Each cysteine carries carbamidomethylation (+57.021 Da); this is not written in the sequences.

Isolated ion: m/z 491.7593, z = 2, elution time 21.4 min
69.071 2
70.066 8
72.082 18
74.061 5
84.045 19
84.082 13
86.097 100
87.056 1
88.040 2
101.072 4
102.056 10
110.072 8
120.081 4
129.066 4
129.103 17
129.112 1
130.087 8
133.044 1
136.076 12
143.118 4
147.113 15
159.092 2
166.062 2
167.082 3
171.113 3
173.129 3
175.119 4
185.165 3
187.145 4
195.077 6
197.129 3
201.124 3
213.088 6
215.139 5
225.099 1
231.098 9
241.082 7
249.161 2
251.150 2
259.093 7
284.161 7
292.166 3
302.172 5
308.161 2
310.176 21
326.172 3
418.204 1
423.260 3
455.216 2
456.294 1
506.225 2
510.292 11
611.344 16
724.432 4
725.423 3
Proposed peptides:
1) EEITSIYK (0.99)
Modifications: none
Formula: C44H71N9O16
Calculated mass: 981.5019 Da
Precursor error: +2.2 ppm
Matched intensity: 75%
Bonds covered: 6 of 7
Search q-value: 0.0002
Precursor neutral mass: 981.504 Da
Residues the ladder does not order: none
Fragment ions: 86.097 imm L/I; 310.176 y2+; 84.045 imm E-H2O; 129.103 y1-H2O+; 611.344 y5+; 147.113 y1+; 84.082 imm K-NH3; 136.076 imm Y; 510.292 y4+; 102.056 a1+; 231.098 a2+; 130.087 y1-NH3+; 284.161 ITS-H2O internal; 241.082 b2-H2O+; 259.093 b2+; 302.172 ITS internal; 215.139 IT internal; 74.061 imm T; 187.145 IT-CO internal; 724.432 y6+; 173.129 SI-CO internal; 423.260 y3+; 197.129 IT-H2O internal; 201.124 SI internal; 292.166 y2-H2O+; 455.216 b4-H2O+

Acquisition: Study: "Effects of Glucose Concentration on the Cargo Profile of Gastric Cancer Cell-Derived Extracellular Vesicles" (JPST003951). This one is from Mus musculus. Experimental condition: strain: GAN-KP gastric cancer cells; material: extracellular vesicles from conditioned medium. For digestion, trypsin was used. Measurements were performed with Q Exactive as the instrument.